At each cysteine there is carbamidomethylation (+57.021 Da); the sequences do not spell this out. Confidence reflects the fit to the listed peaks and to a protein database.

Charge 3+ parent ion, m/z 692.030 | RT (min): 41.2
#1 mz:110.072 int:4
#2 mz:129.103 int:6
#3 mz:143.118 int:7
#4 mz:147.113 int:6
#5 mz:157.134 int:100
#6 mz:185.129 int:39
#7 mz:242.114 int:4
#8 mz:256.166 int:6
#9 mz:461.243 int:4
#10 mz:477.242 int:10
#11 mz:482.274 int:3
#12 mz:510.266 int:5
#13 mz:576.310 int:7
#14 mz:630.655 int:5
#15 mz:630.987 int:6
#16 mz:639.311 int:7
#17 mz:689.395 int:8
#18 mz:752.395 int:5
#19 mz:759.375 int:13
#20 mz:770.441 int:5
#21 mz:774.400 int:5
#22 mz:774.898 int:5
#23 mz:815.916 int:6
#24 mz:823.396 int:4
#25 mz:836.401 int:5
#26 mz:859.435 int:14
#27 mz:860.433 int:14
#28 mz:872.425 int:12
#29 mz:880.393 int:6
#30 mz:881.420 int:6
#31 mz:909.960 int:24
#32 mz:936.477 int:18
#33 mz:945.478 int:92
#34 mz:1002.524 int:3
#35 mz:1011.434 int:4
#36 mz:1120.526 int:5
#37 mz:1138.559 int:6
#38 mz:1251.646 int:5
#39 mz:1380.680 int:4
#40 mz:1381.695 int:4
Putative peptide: AIATSLHEICSKIM(ox)AERK - 99%
PTMs: oxidation on M14 | Formula: C87H152N26O28S2 | Monoisotopic mass: 2073.0711 Da | Share of listed intensity explained: 73% | Bonds covered: 9 of 17 | Precursor neutral mass: 2073.068 Da
Marked peaks:
mz,ion
157.134,a2
945.478,y16(2+)
185.129,b2
909.960,y15(2+)
936.477,y16-18(2+)
859.435,y14(2+)
759.375,y12(2+)
256.166,b3
815.916,y13(2+)
630.987,y16(3+) 13C
1138.559,y9
129.103,y1-18
147.113,y1
1251.646,y10
630.655,y16(3+)
1381.695,y11 13C
110.072,imm H
1380.680,y11

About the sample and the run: The sample under study is from Homo sapiens. Enzymatic digestion was performed using trypsin. Fragmentation type: HCD.